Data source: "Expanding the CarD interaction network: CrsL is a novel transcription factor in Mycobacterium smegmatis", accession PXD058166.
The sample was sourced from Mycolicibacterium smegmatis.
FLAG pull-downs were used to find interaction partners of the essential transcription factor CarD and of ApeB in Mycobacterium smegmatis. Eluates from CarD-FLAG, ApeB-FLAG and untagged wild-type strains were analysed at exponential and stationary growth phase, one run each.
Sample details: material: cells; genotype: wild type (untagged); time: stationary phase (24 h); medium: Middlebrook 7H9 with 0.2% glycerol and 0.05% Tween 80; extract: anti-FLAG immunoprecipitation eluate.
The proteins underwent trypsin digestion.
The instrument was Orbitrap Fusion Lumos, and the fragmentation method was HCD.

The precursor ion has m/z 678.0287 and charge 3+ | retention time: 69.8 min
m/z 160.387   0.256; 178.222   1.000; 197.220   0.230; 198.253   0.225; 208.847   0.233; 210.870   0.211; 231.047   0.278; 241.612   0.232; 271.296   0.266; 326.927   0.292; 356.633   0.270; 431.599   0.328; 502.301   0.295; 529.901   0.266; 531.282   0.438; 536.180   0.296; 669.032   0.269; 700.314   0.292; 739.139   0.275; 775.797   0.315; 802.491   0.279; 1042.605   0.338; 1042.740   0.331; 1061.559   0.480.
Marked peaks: 502.301 y(4), 531.282 y(9) 2+, 1061.559 y(9)
Suggested sequence: LPADYALQVPADYIDVLR
Estimated probability: 0.60